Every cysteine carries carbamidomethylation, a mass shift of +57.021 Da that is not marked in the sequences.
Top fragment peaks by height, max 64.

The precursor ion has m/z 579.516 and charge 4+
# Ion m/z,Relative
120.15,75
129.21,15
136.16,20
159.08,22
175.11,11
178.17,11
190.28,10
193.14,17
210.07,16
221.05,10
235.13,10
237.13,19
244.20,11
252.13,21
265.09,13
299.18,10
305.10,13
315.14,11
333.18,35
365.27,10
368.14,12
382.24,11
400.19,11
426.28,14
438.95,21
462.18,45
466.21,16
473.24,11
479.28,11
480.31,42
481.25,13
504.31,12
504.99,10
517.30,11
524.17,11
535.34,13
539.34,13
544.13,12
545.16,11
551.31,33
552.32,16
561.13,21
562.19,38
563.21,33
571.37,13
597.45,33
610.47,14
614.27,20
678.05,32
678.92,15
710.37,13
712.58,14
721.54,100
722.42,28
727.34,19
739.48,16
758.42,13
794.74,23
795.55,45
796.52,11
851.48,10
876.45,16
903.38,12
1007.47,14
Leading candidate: unidentified

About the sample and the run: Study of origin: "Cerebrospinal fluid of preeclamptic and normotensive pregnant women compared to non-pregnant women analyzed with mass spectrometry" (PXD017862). Sample source (organism): Homo sapiens. Conditions of this sample: material: cerebrospinal fluid. The proteins underwent trypsin digestion. Run on Orbitrap Fusion Lumos, fragmented with HCD. The fragment scans are low resolution (about ±0.5 m/z).